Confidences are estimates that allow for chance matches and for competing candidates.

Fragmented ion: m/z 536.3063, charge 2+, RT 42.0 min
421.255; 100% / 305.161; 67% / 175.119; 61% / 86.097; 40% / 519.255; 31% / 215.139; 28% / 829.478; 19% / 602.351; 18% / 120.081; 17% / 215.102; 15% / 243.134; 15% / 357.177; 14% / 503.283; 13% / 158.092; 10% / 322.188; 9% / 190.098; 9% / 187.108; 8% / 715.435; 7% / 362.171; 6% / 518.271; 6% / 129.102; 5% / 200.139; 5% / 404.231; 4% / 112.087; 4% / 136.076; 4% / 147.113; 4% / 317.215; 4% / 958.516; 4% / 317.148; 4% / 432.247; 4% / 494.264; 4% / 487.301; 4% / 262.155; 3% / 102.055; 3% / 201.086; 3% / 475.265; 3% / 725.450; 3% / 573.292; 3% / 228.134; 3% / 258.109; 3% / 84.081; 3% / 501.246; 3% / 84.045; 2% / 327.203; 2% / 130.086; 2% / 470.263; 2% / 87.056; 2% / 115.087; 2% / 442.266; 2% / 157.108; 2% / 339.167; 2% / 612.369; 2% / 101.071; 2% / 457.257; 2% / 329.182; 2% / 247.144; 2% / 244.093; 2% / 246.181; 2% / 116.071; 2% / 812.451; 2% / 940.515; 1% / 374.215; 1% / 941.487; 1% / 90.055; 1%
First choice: LENLVADAVK
Estimated probability: 0.99
Lower-ranked matches: none
Formula: C47H82N12O16
Calculated mass: 1070.5972 Da
Mass error: +0.8 ppm
Precursor neutral mass: 1070.598 Da
Residues the ladder does not order: none
Annotated peaks: 147.113 -> y1; 246.181 -> y2; 317.215 -> y3; 432.247 -> y4; 503.283 -> y5; 602.351 -> y6; 715.435 -> y7; 829.478 -> y8; 958.516 -> y9; 243.134 -> b2; 357.177 -> b3; 470.263 -> b4; 129.102 -> y1-H2O; 130.086 -> y1-NH3; 812.451 -> y8-NH3; 940.515 -> y9-H2O; 941.487 -> y9-NH3; 339.167 -> b3-H2O; 215.139 -> a2; 329.182 -> a3; 442.266 -> a4; 258.109 -> internal ADA; 327.203 -> internal NLV; 84.045 -> imm E-H2O; 84.081 -> imm K-NH3; 86.097 -> imm L/I; 87.056 -> imm N; 102.055 -> imm E

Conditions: The sample was taken from Sordaria macrospora. The sample: strain: R19027 (wild type); genotype: wild type; genome: PRJNA391581; material: mycelium; time: 7 days; medium: BMM liquid medium; method: trypsin digestion, pH 8. Protease for the digest: trypsin.